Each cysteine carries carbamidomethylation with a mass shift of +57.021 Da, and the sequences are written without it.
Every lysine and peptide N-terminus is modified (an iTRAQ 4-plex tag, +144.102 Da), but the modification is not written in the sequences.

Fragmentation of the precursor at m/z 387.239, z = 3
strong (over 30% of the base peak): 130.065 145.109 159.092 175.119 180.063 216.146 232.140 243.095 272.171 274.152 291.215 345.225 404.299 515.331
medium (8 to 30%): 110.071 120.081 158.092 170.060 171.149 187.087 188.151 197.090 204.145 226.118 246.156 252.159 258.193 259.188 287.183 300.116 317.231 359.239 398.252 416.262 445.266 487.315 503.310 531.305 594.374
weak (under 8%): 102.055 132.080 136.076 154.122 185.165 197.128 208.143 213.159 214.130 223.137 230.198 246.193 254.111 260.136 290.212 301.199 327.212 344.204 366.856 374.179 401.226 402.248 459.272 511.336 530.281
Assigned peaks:
y1 +K 291.215
y2 +I 404.299
b1 +S 232.140
b2 +L 345.225
b3 +W 531.305
y3-NH3 515.331
b2-H2O 327.212
a1 204.145
a2 317.231
a3 503.310
immonium W 159.092
intact tag 145.109
Peptide call: SLWPQIK (probable, 95%)
Mods: only the fixed ones; Formula: C50[13C]6H90N12[15N]2O12; Share of listed intensity explained: 34%; Bonds covered: 5 of 6; Protein: Delta-1-pyrroline-5-carboxylate dehydrogenase, mitochondrial (Aldh4a1, Q8CHT0); Species: Mus musculus; Precursor neutral mass: 1158.695 Da; Order not fixed by the main ion series: P4-Q5

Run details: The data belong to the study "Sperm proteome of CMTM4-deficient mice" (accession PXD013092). The sample comes from Mus musculus. Sample details: material: sperm; itraq mix: Cmtm4 knockout and wild type. Digestion was done with trypsin. Mass spectrometer: Q Exactive.